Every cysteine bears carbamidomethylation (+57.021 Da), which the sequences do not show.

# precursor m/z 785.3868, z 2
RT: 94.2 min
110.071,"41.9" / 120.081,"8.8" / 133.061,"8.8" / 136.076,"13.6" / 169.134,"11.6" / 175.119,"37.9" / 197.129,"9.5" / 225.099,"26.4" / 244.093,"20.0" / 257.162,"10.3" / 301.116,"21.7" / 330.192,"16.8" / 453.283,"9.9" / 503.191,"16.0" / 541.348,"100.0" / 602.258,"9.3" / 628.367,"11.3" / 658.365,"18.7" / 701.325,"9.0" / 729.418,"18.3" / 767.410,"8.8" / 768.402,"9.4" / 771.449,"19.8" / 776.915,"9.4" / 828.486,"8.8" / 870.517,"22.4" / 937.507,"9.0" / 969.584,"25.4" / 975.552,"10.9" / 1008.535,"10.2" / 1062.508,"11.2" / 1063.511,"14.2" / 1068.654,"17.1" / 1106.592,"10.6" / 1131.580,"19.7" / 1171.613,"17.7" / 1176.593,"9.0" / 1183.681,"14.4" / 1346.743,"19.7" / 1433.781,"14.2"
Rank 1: DQGYMFVTGPDVIK
Confidence: 0.99
Other candidates: none
Molecular formula: C71H108N16O22S
Calculated monoisotopic mass: 1568.7545 Da
Mass error: +2.9 ppm
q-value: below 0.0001
Source protein: Biotin-dependent long chain acyl-coenzyme A carboxylase beta4 subunit (accD4, O53578)
Position in protein: 191-204
Neutral mass: 1568.759 Da
Ion assignments:
110.071,"41.9" unknown / 120.081,"8.8" Imm-F / 133.061,"8.8" unknown / 136.076,"13.6" Imm-Y / 169.134,"11.6" unknown / 175.119,"37.9" unknown / 197.129,"9.5" unknown / 225.099,"26.4" unknown / 244.093,"20.0" b(2) / 257.162,"10.3" unknown / 301.116,"21.7" b(3) / 330.192,"16.8" unknown / 453.283,"9.9" unknown / 503.191,"16.0" unknown / 541.348,"100.0" unknown / 602.258,"9.3" unknown / 628.367,"11.3" y(6) / 658.365,"18.7" unknown / 701.325,"9.0" unknown / 729.418,"18.3" y(7) / 767.410,"8.8" unknown / 768.402,"9.4" unknown / 771.449,"19.8" unknown / 776.915,"9.4" unknown / 828.486,"8.8" y(8) / 870.517,"22.4" unknown / 937.507,"9.0" unknown / 969.584,"25.4" unknown / 975.552,"10.9" y(9) / 1008.535,"10.2" unknown / 1062.508,"11.2" unknown / 1063.511,"14.2" unknown / 1068.654,"17.1" unknown / 1106.592,"10.6" y(10) / 1131.580,"19.7" unknown / 1171.613,"17.7" unknown / 1176.593,"9.0" unknown / 1183.681,"14.4" unknown / 1346.743,"19.7" unknown / 1433.781,"14.2" unknown
Another precursor seems to contribute: HSYDVVVIGAGGAGLR [z=2] - 175.119 y(1), 225.099 b(2), 503.191 b(4), 602.258 b(5), 658.365 y(8), 701.325 b(6), 771.449 y(9), 870.517 y(10), 969.584 y(11), 1068.654 y(12), 1183.681 y(13), 1346.743 y(14), 1433.781 y(15)

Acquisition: Organism: Mycobacterium tuberculosis H37Rv. Proteins were subjected to digestion with trypsin. Spectrometer: Orbitrap Eclipse.